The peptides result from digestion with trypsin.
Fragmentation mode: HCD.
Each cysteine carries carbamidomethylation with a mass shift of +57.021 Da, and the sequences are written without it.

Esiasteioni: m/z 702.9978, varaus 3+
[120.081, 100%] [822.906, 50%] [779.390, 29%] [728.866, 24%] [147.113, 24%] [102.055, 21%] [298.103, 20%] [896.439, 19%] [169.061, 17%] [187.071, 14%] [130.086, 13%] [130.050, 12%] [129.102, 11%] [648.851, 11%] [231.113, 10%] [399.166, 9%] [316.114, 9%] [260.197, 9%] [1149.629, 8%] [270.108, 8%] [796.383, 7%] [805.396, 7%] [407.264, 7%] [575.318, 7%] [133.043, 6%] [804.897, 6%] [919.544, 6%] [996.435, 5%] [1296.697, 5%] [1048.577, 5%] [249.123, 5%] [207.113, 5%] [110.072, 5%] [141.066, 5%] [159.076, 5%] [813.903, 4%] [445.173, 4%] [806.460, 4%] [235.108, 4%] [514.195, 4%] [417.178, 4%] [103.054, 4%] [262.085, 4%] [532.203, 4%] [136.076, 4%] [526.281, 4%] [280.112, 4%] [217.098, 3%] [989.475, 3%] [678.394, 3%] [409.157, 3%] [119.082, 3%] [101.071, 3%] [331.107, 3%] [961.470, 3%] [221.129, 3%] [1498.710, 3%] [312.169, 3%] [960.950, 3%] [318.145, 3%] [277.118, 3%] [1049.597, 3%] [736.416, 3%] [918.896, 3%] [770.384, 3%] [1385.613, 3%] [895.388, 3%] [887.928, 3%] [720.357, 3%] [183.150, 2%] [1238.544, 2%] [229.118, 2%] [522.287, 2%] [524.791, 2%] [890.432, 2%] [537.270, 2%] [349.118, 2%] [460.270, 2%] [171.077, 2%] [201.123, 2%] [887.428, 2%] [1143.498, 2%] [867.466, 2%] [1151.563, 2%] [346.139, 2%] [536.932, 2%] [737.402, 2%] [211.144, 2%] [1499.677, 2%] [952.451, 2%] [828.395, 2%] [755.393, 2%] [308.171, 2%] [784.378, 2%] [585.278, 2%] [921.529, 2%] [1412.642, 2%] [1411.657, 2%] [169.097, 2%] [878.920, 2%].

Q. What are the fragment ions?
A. [(147.113, "y1"), (260.197, "y2"), (407.264, "y3"), (522.287, "y4"), (678.394, "y5"), (806.460, "y6"), (919.544, "y7"), (460.270, "y7++"), (1048.577, "y8"), (524.791, "y8++"), (1149.629, "y9"), (575.318, "y9++"), (1296.697, "y10"), (648.851, "y10++"), (728.866, "y11++"), (779.390, "y12++"), (822.906, "y13++"), (896.439, "y14++"), (989.475, "y16++"), (187.071, "b2"), (316.114, "b3"), (129.102, "y1-H2O"), (130.086, "y1-NH3"), (720.357, "y11-NH3++"), (770.384, "y12-H2O++"), (813.903, "y13-H2O++"), (887.428, "y14-H2O++"), (887.928, "y14-NH3++"), (952.451, "y15-NH3++"), (169.061, "b2-H2O"), (298.103, "b3-H2O"), (445.173, "b4-H2O"), (532.203, "b5-H2O"), (102.055, "a1"), (159.076, "a2"), (207.113, "internal FS-CO"), (217.098, "internal FS-H2O"), (221.129, "internal FT-CO"), (231.113, "internal FT-H2O"), (235.108, "internal FS"), (249.123, "internal FT"), (262.085, "internal TC"), (277.118, "internal EF"), (331.107, "internal STC-H2O"), (349.118, "internal STC"), (409.157, "internal TCF"), (101.071, "imm Q"), (120.081, "imm F"), (133.043, "imm C(cam)")]

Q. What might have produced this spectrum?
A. EGEFSTCFTELQRDFLK - 99%

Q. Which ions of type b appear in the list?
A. b2 and b3.

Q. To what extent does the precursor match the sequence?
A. Compared with the calculated m/z (702.9982), the error amounts to -0.6 ppm.

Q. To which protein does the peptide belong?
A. 2'-5'-oligoadenylate synthase 1 (OAS1, P00973), residues 183 to 199.